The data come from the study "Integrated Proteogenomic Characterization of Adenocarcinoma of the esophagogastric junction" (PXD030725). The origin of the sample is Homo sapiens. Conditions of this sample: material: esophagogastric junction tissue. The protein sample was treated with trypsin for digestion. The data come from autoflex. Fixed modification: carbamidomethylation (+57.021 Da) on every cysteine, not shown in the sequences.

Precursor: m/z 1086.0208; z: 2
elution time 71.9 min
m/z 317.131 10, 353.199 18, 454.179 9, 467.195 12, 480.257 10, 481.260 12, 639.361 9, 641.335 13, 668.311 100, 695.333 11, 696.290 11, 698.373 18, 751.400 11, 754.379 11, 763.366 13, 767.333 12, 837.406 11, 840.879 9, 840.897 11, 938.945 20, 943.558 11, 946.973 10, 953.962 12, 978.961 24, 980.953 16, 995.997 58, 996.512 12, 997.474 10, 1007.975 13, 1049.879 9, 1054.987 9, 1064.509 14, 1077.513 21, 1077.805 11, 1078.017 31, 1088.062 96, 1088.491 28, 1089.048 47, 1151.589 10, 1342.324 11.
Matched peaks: 639.361: y5, 754.379: y6 +D, 978.961: y16++, 480.257: b4, 668.311: b6 +GM, 997.474: y8-H2O, 695.333: y11-NH3++, 938.945: b16-NH3++, 1077.513: prec-NH3++, 317.131: int QGM, 1078.017: prec-NH3++ 13C
Top candidate: TLHQGMPEVYNFDFITMK (prob. 60%)
Measured neutral mass: 2170.027 Da